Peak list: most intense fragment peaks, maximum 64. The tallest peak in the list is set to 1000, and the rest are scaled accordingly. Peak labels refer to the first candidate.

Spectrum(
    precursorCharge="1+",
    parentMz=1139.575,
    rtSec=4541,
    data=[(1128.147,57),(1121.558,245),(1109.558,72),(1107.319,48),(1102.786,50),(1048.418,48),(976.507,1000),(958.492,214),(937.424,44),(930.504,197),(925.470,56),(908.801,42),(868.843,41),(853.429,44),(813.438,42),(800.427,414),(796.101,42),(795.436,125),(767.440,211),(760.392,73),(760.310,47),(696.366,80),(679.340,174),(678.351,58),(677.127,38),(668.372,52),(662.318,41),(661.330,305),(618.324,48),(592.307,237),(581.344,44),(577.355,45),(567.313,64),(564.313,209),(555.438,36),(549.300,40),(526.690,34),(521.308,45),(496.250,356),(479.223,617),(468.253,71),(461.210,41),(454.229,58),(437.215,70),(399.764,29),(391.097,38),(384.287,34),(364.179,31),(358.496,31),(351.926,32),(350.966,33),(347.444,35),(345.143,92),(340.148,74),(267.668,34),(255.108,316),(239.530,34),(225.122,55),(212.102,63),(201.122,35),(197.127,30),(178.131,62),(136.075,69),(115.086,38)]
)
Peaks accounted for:
Imm-Y 136.08
a2 197.13
int. IS 201.12
b2 225.12
b3 340.15
y2 345.14
a4 468.25
b4-NH3 479.22
b4 496.25
b5-NH3 592.31
a6 668.37
b6-H2O 678.35
b6-NH3 679.34
b6 696.37
a7 767.44
b7 795.44
y6 800.43
a8 930.50
b8 958.49
prec-H2O 1121.56
Putative peptide: [Gln->pyro-Glu]-QLDRISVYY - 99%
PTMs: cyclisation to pyroglutamate on the N-terminus
Molecular formula: C53H78N12O16
Explained intensity: 48%
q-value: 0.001
Protein match: Tubulin beta chain (TUBB, P07437)
Species: Homo sapiens
Observed mass: 1138.568 Da

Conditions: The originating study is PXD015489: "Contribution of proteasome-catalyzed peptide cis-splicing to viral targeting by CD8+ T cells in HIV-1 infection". This one is from Homo sapiens. Measurement was carried out with no protease digestion. MS instrument: Orbitrap Fusion Lumos.